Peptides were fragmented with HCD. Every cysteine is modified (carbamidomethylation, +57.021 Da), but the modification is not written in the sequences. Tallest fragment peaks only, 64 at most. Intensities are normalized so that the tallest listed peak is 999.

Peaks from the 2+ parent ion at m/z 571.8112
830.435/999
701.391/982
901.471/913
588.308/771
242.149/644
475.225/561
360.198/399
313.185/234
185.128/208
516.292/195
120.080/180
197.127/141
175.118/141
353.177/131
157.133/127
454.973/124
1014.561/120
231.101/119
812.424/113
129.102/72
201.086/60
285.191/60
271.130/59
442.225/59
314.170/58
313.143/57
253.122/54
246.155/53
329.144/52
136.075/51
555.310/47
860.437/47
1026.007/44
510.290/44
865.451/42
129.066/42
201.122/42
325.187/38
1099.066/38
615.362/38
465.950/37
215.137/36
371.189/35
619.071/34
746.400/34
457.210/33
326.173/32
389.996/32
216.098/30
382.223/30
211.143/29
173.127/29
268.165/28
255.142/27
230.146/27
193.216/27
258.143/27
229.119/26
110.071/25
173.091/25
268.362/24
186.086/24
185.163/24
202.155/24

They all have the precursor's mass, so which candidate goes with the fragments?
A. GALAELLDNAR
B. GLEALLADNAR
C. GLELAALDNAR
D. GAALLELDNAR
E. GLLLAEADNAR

The answer is A, GALAELLDNAR.

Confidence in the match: firm
What each peak is:
129.07	b(2)
157.13	internal AL-CO
173.09	internal AE-CO
175.12	y(1)
185.13	internal AL
186.09	internal NA
201.09	internal AE
201.12	internal LD-CO
229.12	internal LD
242.15	b(3)
246.16	y(2)
285.19	a(4)
313.19	b(4)
314.17	internal LAE
360.20	y(3)
442.23	b(5)
457.21	y(4)-H2O
475.23	y(4)
555.31	b(6)
588.31	y(5)
701.39	y(6)
812.42	y(7)-H2O
830.44	y(7)
901.47	y(8)
1014.56	y(9)